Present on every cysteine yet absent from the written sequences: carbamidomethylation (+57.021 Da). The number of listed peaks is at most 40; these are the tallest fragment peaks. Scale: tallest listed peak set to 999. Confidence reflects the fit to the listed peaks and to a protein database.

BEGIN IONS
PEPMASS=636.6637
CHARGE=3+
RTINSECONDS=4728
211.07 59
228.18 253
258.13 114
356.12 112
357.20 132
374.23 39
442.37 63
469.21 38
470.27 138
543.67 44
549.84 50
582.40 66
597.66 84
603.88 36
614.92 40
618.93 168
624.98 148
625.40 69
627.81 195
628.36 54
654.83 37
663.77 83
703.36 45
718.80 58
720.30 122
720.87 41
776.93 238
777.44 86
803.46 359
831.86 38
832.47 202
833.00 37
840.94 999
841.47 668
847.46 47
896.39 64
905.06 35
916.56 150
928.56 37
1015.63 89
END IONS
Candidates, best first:
#1 VQQLLQEYFNGKEPSK, strong, 90%
Modifications: none | Calculated mass: 1906.9789 Da | Precursor error: -5.0 ppm | Share of listed intensity explained: 44% | Protein's organism: Prymnesium parvum | Neutral mass: 1906.969 Da | Residues whose order the peaks leave open: Q6-E7, Y8-K16
Peak labels: 211.07 -> b_2-NH3 | 228.18 -> b_2 | 356.12 -> b_3 | 357.20 -> y_9+++ | 442.37 -> y_4-H2O | 469.21 -> b_4 | 582.40 -> b_5 | 603.88 -> y_15+++ | 628.36 -> y_6-NH3 | 654.83 -> y_11-H2O++ | 663.77 -> y_11++ | 720.30 -> y_12++ | 776.93 -> y_13++ | 840.94 -> y_14++ | 905.06 -> y_15++

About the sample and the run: Sample from Prymnesium parvum. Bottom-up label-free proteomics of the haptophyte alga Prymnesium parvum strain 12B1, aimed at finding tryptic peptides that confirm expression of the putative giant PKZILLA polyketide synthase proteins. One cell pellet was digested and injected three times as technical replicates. The digesting enzyme was trypsin. The mass spectrometer used was Orbitrap Fusion, with CID as the fragmentation method. The fragment scans are low resolution (about ±0.5 m/z).